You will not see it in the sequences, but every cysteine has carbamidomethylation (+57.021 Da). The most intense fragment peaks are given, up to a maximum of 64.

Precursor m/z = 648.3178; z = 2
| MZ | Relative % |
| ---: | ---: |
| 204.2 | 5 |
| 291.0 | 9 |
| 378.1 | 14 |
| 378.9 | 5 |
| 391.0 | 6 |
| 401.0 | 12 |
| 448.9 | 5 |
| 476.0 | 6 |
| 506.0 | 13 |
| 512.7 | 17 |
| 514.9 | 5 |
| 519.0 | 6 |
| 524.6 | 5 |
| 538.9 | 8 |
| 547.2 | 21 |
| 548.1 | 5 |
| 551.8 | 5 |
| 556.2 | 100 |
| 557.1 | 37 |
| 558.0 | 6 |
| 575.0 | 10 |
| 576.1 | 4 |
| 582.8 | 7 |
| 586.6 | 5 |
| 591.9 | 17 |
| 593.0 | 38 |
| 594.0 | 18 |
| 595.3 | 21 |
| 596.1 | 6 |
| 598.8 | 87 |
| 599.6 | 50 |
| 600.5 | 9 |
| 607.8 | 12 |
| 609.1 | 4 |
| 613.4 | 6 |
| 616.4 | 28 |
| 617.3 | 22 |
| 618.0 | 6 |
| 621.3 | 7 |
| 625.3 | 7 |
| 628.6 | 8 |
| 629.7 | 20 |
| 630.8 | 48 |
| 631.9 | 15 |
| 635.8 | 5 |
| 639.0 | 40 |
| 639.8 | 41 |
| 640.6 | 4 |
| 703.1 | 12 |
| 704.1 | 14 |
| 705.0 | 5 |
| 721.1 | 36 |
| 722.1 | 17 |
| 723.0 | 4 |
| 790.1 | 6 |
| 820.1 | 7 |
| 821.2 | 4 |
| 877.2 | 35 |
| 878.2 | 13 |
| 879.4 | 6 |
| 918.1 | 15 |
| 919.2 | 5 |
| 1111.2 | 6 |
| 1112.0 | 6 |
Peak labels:
| m/z | ion |
|---|---|
| 291.0 | y(3) |
| 378.1 | y(4) |
| 448.9 | y(5) |
| 506.0 | y(6) |
| 593.0 | y(7) |
| 721.1 | y(8) |
| 820.1 | y(9) |
| 877.2 | y(10) |
| 512.7 | y(11)²⁺ |
| 1111.2 | y(12) |
| 556.2 | y(12)²⁺ |
| 591.9 | y(13)²⁺ |
| 476.0 | b(5) |
| 575.0 | b(6) |
| 703.1 | b(7) |
| 790.1 | b(8) |
| 918.1 | b(10) |
| 704.1 | y(8)-NH3 |
| 401.0 | b(4)-H2O |
| 391.0 | a(4) |
| 547.2 | a(6) or y(12)-H2O²⁺ |
| 639.0 | precursor-H2O²⁺ |
| 378.9 | y(4) isotope |
| 594.0 | y(7) isotope |
| 705.0 | y(8)-NH3 isotope |
| 722.1 | y(8) isotope |
| 821.2 | y(9) isotope |
| 878.2 | y(10) isotope |
| 919.2 | b(10) isotope |
Match: LASM[+15.9949]GVQSGASSGK
Posterior probability: 99%
Elemental formula: C51H90N16O21S
Calculated mass: 1294.6187 Da
Bonds covered: 11 of 13
Measured neutral mass: 1294.621 Da

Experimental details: Digest: trypsin. The peptide ions were fragmented by CID. Expect fragment mass errors of up to 0.5 m/z.